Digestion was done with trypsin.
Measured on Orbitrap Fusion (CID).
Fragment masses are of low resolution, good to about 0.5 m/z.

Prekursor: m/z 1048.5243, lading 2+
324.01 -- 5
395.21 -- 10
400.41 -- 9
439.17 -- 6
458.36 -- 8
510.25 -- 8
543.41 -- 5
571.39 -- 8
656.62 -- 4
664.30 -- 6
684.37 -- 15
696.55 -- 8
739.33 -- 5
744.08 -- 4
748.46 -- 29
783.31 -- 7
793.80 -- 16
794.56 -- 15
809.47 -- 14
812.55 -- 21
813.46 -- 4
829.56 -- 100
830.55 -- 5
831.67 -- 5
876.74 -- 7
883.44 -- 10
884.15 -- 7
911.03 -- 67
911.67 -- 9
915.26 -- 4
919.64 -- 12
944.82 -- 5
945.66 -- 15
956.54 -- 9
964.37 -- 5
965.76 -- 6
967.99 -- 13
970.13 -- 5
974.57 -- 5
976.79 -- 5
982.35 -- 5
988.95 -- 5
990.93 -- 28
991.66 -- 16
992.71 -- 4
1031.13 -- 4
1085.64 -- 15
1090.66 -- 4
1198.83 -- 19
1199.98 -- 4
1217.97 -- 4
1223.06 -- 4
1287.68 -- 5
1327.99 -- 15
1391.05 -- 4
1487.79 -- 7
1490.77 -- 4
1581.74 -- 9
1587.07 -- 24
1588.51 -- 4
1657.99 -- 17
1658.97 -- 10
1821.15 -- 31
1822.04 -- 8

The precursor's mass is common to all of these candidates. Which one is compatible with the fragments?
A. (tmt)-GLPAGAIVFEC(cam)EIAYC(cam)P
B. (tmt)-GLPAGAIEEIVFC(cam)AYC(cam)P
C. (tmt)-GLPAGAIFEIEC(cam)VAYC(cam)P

C = (tmt)-GLPAGAIFEIEC(cam)VAYC(cam)P. Matched fragment ions of the b and y series: 9 for A, 9 for B and 14 for C.

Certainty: firm, 99%
Peaks accounted for: 400.41 is b2 | 439.17 is y3 | 510.25 is y4 | 696.55 is b6 | 809.47 is b7 | 956.54 is b8 | 1085.64 is b9 | 1198.83 is b10 | 1199.98 is b10 M+1 | 1287.68 is y10 | 1327.99 is b11 | 1487.79 is b12 | 1581.74 is y14-18 | 1587.07 is b13 | 1657.99 is b14 | 1658.97 is b14 M+1 | 1821.15 is b15 | 1822.04 is b15 M+1